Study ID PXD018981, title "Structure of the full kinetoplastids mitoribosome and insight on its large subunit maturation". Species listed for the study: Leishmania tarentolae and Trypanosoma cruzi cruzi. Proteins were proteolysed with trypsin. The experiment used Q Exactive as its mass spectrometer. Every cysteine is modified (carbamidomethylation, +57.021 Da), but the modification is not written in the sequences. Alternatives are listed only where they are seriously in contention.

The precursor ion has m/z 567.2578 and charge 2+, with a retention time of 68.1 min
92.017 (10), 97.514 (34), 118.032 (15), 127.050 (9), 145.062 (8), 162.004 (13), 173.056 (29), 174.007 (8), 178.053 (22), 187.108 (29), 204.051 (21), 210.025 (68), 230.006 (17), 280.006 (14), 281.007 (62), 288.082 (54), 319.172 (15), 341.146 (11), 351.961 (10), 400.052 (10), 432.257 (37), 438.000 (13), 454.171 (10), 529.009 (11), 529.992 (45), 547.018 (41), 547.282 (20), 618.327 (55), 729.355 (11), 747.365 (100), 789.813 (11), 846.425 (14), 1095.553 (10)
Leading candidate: GDDVEADLSGR, high
Modified residues: none
Theoretical neutral mass: 1132.4996 Da
Mass error: +1.2 ppm
Share of listed intensity explained: 41%
Cleavages seen: 7 of 10
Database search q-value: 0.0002
Precursor neutral mass: 1132.501 Da
Assignments:
| m/z | ion |
|---|---|
| 319.172 | y3 |
| 432.257 | y4 |
| 547.282 | y5 |
| 618.327 | y6 |
| 747.365 | y7 |
| 846.425 | y8 |
| 173.056 | b2 |
| 288.082 | b3 |
| 729.355 | y7-H2O |
| 145.062 | a2 |